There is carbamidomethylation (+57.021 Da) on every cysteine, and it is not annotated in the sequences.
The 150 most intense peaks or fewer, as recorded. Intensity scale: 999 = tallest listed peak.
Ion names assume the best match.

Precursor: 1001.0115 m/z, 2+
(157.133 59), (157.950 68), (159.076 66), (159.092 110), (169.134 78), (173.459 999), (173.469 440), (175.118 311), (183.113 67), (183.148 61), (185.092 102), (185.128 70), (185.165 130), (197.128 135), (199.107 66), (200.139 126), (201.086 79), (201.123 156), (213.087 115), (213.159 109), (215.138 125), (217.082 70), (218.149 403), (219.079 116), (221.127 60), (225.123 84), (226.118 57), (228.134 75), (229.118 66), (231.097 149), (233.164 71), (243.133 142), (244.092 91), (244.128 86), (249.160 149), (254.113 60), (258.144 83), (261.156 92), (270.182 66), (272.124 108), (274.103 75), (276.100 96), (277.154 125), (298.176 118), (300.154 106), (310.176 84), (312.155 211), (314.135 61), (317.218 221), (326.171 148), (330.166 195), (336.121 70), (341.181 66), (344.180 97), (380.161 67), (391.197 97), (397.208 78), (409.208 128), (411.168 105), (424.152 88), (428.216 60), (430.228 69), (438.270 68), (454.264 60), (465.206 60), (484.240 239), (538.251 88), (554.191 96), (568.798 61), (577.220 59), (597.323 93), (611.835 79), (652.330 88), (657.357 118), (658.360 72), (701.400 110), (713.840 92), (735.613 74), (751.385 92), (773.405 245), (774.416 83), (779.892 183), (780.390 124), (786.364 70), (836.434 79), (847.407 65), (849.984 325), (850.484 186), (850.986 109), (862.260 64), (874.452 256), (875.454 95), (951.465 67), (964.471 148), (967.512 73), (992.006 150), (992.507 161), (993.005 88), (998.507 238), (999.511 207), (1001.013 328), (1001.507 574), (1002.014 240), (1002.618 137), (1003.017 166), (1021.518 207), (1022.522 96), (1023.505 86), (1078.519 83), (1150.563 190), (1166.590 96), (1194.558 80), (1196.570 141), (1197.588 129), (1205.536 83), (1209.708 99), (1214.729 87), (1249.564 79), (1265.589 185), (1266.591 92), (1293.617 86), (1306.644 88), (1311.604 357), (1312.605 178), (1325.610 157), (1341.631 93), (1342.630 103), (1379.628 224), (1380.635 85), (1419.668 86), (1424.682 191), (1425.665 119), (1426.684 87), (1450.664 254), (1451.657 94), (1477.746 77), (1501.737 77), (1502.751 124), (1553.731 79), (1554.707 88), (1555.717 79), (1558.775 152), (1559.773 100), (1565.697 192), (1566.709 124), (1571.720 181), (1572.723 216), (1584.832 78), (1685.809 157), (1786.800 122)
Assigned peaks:
218.15  y2 +AK
317.22  y3 +V
1166.59  y10
652.33  y11++ +H
1501.74  y13 +PT
751.39  y13++
1558.78  y14 +G
779.89  y14++
836.43  y15++ +L
217.08  b2 +ES
330.17  b3 +L
597.32  b6 +LGP
964.47  b9 +THE
1194.56  b11 +ET
1341.63  b12 +F
1571.72  b14 +TE
786.36  b14++
200.14  y2-H2O
201.12  y2-NH3
312.16  b3-H2O
538.25  b10-H2O++
992.01  prec-H2O++
1001.01  prec++
326.17  internal-TEI-H2O
344.18  internal-TEI
465.21  internal-PTHE
780.39  y14++ 13C
992.51  prec-H2O++ 13C
993.01  prec-H2O++ 13C2
1001.51  prec++ 13C
1002.01  prec++ 13C2
1342.63  b12 13C
1502.75  y13 13C
1559.77  y14 13C
1572.72  b14 13C
Likeliest peptide: ESLLGPTHEETFTEIVAK [98%]
Modified residues: none
Chemical formula: C89H141N21O31
Precursor mass error: -0.9 ppm
Backbone bonds with an ion: 13 of 17
Precursor neutral mass: 2000.008 Da
Stretches of unproven order: E1-S2, E10-T11, T13-E14, A17-K18

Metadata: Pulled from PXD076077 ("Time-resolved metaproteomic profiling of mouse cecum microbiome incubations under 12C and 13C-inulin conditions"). Enzymatic digestion was performed using trypsin. MS/MS on Orbitrap Fusion, fragmentation by HCD.